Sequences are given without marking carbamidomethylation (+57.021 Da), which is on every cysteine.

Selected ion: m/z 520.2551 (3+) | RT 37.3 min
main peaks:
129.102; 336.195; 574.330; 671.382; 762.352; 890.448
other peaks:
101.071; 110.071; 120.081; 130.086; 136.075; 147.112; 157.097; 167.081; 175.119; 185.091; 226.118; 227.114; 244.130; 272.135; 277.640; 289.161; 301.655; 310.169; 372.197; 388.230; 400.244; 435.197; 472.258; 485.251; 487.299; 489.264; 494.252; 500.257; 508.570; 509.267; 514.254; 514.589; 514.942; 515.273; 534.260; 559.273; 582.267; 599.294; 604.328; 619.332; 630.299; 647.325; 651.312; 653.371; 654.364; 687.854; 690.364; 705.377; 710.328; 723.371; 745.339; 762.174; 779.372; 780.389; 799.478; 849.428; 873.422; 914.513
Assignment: DRYFQSGTN[Deamidated]DVKK
Match confidence: moderate
Observed mass: 1557.743 Da
Matched peaks: Imm-Q 101.071 | Imm-F 120.081 | y1-H2O 129.102 | y1-NH3 130.086 | Imm-Y 136.075 | y1 147.112 | b2 272.135 | b3 435.197 | prec-H2O 3+ 514.254 | prec-H2O 3+ iso1 514.589 | b4 582.267 | y5 604.328 | y6 705.377 | b5 710.328 | y8 849.428

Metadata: Cleaved with trypsin. The instrument was Orbitrap Exploris 480, and the fragmentation method was HCD.